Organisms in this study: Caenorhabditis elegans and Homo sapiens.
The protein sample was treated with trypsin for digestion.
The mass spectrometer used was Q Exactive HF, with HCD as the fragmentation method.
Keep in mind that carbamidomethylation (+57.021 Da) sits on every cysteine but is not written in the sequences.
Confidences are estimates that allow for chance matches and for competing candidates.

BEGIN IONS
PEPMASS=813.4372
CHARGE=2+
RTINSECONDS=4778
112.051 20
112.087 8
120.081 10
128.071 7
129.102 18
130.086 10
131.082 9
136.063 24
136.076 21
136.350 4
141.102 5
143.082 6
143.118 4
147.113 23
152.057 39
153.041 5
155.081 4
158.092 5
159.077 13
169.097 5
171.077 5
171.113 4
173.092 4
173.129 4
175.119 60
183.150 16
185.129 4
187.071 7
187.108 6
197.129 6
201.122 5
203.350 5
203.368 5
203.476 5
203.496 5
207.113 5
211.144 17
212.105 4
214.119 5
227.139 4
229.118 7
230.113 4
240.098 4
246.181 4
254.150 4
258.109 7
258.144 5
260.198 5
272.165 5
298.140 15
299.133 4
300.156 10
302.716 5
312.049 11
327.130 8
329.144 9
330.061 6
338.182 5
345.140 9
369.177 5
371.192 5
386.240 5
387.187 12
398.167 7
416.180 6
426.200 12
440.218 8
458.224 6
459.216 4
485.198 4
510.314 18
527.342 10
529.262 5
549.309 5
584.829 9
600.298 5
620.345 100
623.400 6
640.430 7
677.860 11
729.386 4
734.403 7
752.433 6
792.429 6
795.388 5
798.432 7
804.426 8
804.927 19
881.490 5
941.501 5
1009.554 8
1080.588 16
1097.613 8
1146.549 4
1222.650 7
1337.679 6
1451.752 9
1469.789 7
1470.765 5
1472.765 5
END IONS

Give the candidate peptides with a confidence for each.
1. SAIDAAAQEELPVRR (99%)

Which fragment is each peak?
y1 (175.119) | y4 (527.342) | y5 (640.430) | y9 (1097.613) | y9++ (549.309) | y10++ (584.829) | y11++ (620.345) | y12++ (677.860) | y13++ (734.403) | b2 (159.077) | b3 (272.165) | b4 (387.187) | b5 (458.224) | b6 (529.262) | b7 (600.298) | b14 (1451.752) | y1-NH3 (158.092) | y4-NH3 (510.314) | y5-NH3 (623.400) | y6-NH3 (752.433) | y7-NH3 (881.490) | y8-NH3 (1009.554) | y9-NH3 (1080.588) | y11-NH3 (1222.650) | y12-NH3 (1337.679) | b3-H2O (254.150) | b4-H2O (369.177) | b5-H2O (440.218) | a2 (131.082) | precursor-H2O++ (804.426) | precursor-NH3++ (804.927) | internal-AA (143.082) | internal-LP-CO (183.150) | internal-AI (185.129) | internal-DA (187.071) | internal-PV (197.129) | internal-ID-CO (201.122) | internal-LP (211.144) | internal-AAA (214.119) | internal-ID (229.118) | internal-QE-CO (230.113) | internal-QE-H2O (240.098) | internal-QE (258.109) | internal-AID (300.156) | internal-AQE (329.144) | internal-AIDA (371.192) | imm(R-NH3) (112.087)

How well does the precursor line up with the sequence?
Since the calculated m/z is 813.4339, the error works out to +4.0 ppm.

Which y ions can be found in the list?
y1, y4, y5, y9, y10, y11, y12 and y13.